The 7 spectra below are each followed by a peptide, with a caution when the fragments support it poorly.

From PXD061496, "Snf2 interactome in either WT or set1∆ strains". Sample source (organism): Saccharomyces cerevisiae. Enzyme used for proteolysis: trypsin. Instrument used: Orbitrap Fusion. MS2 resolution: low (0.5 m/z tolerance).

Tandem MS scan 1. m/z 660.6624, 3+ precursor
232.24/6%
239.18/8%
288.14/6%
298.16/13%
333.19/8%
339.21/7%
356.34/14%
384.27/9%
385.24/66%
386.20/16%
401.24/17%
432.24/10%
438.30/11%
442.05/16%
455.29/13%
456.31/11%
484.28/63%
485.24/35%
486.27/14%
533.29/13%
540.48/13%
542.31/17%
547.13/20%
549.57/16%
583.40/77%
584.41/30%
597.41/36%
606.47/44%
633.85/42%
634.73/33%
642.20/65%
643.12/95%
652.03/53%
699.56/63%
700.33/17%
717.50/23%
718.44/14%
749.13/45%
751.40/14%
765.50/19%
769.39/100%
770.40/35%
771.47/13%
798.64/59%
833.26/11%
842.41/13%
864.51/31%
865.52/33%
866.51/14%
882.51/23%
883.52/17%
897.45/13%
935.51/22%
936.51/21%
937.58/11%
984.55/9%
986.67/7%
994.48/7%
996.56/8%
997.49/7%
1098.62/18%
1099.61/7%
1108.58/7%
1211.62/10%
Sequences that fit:
1) FSTNTFPSWD[Carbamidomethyl]RAQPLR: about even, 40%
2) something else: about even, 60%
Fragment ions:
288.14 y2
385.24 y3
386.20 y3 iso1
432.24 b4-H2O
442.05 b8^2+
533.29 b5-H2O
642.20 y10^2+
798.64 b13^2+
882.51 b8
1098.62 y8
1099.61 y8 iso1

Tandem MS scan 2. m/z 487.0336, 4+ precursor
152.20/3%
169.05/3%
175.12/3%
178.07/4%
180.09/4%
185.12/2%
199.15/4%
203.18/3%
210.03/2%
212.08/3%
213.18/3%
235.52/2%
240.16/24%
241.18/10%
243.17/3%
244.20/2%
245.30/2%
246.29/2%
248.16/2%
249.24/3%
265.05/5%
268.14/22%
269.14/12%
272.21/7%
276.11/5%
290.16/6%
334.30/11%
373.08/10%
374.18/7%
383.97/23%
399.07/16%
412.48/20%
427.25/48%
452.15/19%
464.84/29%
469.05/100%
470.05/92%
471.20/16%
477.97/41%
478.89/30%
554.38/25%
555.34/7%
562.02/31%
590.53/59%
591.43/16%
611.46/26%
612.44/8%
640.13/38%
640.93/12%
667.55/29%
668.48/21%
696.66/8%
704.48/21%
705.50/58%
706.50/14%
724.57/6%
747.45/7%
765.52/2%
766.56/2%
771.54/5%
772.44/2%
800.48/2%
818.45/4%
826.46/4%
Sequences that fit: unassigned

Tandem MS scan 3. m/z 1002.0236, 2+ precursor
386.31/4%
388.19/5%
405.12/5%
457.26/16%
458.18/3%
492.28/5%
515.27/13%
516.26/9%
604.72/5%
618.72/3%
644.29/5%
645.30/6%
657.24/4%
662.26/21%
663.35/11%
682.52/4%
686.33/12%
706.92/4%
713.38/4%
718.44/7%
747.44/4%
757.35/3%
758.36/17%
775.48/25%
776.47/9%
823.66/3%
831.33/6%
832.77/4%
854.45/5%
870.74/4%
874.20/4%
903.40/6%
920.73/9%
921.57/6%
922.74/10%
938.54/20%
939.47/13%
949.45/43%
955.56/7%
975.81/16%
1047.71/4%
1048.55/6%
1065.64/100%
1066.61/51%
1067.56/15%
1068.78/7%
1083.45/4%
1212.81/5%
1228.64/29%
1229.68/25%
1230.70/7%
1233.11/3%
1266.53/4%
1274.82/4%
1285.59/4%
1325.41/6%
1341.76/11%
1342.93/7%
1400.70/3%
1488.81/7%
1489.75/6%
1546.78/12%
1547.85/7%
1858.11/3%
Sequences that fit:
1) LSQE[Carbamidomethyl]FLYPHLNFPNVK: less likely, 35%
2) [Carbamidomethyl]-LSQEFLYPHLNFPNVK: less likely, 30%
3) something else: less likely, 35%
Localization is not certain.
Fragment ions (first sequence):
457.26 y4
458.18 y4 iso1
515.27 b4
644.29 b5-H2O
645.30 b5-NH3
662.26 b5
663.35 b5 iso1
718.44 y6
747.44 a6
757.35 b6-H2O
758.36 b6-NH3
775.48 b6
776.47 b6 iso1
938.54 b7
939.47 b7 iso1
1048.55 y9-NH3
1065.64 y9
1066.61 y9 iso1
1228.64 y10
1229.68 y10 iso1
1285.59 b10
1341.76 y11
1342.93 y11 iso1
1488.81 y12
1489.75 y12 iso1
1546.78 b12
1547.85 b12 iso1

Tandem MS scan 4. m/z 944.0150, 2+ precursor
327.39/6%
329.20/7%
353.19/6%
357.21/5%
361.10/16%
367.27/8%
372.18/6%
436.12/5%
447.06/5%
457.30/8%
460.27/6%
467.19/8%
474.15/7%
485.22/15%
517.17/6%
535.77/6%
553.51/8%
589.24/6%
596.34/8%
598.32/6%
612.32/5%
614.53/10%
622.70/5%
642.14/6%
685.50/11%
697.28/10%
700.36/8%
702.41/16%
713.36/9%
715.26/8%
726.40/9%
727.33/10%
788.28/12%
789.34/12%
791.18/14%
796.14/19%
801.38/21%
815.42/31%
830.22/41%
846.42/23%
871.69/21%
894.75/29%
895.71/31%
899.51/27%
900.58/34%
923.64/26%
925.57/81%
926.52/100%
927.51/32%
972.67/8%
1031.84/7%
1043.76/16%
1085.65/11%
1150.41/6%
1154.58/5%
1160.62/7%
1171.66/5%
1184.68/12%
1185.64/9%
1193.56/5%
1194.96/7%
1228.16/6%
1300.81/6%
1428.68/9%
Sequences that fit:
1) KLSKEEQELVNEQLAK as its M+1 isotope: highly likely, 85%
2) something else: less likely, 15%
Modified residues: none
Backbone bonds with an ion: 8 of 15
Protein match: eIF-2-alpha kinase activator GCN1 (GCN1, P33892)
Residues: 787-802
Fragment ions:
329.20 b3
457.30 b4
697.28 b6-H2O
702.41 y6
715.26 y12^2+ or b6
801.38 y7
815.42 a7
972.67 b8
1043.76 y9
1085.65 b9
1154.58 y10-NH3
1171.66 y10
1184.68 b10
1185.64 b10 iso1
1300.81 y11

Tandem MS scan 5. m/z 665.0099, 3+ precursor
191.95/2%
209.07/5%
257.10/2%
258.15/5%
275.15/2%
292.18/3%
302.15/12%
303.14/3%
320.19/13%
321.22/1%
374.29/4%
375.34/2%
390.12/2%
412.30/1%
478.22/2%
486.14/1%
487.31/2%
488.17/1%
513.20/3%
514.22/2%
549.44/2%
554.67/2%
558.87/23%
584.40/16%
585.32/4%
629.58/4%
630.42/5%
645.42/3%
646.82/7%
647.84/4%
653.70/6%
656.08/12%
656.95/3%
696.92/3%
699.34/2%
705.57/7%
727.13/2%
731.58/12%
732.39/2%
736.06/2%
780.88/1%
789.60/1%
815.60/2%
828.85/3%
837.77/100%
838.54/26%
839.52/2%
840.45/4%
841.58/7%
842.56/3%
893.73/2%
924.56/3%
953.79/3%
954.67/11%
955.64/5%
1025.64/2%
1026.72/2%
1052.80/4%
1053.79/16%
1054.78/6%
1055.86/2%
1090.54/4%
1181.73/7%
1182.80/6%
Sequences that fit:
1) [Formyl]-YQPDGVVVHRDDPALVGK: more likely than not, 80%
2) something else: less likely, 20%
Fragment ions:
292.18 a2
302.15 b2-H2O
320.19 b2
487.31 y5
558.87 y16^3+
584.40 y6
585.32 y6 iso1
653.70 y12^2+
705.57 b12^2+
731.58 y14^2+
837.77 y16^2+

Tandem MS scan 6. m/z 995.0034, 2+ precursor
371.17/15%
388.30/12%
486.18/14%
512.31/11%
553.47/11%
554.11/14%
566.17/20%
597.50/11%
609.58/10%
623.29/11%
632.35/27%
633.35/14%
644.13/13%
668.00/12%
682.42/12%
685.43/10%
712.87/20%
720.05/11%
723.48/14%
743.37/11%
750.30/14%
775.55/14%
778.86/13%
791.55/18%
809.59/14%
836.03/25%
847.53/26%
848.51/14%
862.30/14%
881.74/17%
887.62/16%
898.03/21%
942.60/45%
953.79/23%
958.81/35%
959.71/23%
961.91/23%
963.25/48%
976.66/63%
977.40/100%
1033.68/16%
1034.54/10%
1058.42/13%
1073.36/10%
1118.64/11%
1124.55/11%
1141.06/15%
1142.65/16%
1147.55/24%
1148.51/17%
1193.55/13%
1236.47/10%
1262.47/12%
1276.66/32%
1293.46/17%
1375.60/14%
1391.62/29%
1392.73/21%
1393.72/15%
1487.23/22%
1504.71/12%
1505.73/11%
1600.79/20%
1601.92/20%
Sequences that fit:
1) ILEQIDENWSKEDLQK as its M+1 isotope: almost certain, 99%
Modified residues: none
Backbone bonds with an ion: 9 of 15
Protein match: SWI/SNF complex subunit SWI3 (SWI3, P32591)
Residues: 519-534
Fragment ions:
388.30 y3
597.50 b5
632.35 y5
633.35 y5 iso1
743.37 b12^2+ or y6-NH3
847.53 y7
848.51 y7 iso1
881.74 y14^2+
1033.68 y8
1034.54 y8 iso1
1124.55 b9-NH3
1147.55 y9
1148.51 y9 iso1
1276.66 y10
1391.62 y11
1392.73 y11 iso1
1504.71 y12
1505.73 y12 iso1
1600.79 b13
1601.92 b13 iso1

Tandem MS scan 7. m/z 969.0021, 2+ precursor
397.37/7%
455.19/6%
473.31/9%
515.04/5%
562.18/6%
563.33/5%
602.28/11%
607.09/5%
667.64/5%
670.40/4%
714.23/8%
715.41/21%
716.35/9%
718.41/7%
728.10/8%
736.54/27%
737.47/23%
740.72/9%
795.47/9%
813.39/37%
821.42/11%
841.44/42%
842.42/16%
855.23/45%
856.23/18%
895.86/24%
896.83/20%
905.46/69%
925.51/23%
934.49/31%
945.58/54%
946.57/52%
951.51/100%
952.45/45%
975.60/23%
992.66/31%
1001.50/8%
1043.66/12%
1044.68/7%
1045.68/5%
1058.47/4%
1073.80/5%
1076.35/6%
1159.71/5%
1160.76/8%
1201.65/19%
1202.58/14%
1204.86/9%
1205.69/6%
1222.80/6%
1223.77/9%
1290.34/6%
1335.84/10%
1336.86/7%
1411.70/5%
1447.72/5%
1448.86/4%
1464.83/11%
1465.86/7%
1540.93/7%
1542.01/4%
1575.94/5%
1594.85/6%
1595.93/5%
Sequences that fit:
1) SQKEEIS[Formyl]DQKPIEHIK: highly likely, 90%
Modified residues: formylation on S7
Backbone bonds with an ion: 8 of 15
Protein match: SWI/SNF complex subunit SWI3 (SWI3, P32591)
Residues: 639-654
Fragment ions:
397.37 y3
455.19 b4-H2O
473.31 b4
602.28 b5
715.41 b6
716.35 b6 iso1
718.41 y6-H2O
736.54 y6
813.39 b7-NH3
925.51 y15^2+
945.58 b8
975.60 y8-NH3
992.66 y8
1201.65 b10
1202.58 b10 iso1
1222.80 y10
1335.84 y11
1336.86 y11 iso1
1411.70 b12
1447.72 y12-NH3
1448.86 y12-NH3 iso1
1464.83 y12
1465.86 y12 iso1
1540.93 b13
1542.01 b13 iso1
1575.94 y13-H2O